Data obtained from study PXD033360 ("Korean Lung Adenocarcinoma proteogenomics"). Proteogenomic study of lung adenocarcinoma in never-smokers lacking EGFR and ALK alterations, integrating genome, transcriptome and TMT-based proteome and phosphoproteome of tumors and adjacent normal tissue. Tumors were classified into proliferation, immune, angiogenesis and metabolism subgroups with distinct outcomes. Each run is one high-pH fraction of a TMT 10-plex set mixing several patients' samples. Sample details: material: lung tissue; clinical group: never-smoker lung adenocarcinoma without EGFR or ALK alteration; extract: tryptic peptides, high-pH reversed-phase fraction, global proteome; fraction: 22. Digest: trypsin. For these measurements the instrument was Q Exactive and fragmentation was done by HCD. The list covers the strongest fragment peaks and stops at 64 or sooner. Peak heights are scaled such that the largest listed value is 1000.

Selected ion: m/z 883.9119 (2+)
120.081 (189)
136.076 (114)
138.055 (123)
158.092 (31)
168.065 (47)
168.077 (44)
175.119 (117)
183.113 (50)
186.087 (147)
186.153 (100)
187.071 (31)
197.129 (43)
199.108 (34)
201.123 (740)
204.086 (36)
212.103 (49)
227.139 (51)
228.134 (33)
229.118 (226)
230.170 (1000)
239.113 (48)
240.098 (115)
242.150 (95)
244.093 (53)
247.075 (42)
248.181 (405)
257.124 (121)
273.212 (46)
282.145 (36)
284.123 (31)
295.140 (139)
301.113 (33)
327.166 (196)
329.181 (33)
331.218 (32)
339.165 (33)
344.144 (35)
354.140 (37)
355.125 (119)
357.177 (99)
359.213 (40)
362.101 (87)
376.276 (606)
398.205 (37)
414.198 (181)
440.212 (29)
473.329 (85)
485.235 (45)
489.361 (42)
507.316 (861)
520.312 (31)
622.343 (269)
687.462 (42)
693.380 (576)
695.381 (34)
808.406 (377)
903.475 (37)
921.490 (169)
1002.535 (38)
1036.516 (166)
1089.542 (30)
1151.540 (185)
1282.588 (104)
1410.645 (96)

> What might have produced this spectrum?
DLQGAMDDLDADMK[+229.1629]
Reliability: secure, 99%
Runners-up: none

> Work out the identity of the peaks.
{"internal QG-CO": 158.092, "internal QG": 186.087, "internal DA": 187.071, "a2": 201.123, "b2": 229.118, "whole tag": 230.170, "internal LQ": 242.150, "internal MD": 247.075, "internal QGA": 257.124, "a3": 329.181, "b3-H2O": 339.165, "internal DDL": 344.144, "b3": 357.177, "internal MDD": 362.101, "y1": 376.276, "b4": 414.198, "b5": 485.235, "y2": 507.316, "y3": 622.343, "y4": 693.380, "y5": 808.406, "y6-H2O": 903.475, "y6": 921.490, "y7": 1036.516, "y8": 1151.540, "y9": 1282.588, "y11": 1410.645}

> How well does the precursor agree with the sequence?
Taking 883.9105 as the calculated m/z, the error equals +1.5 ppm.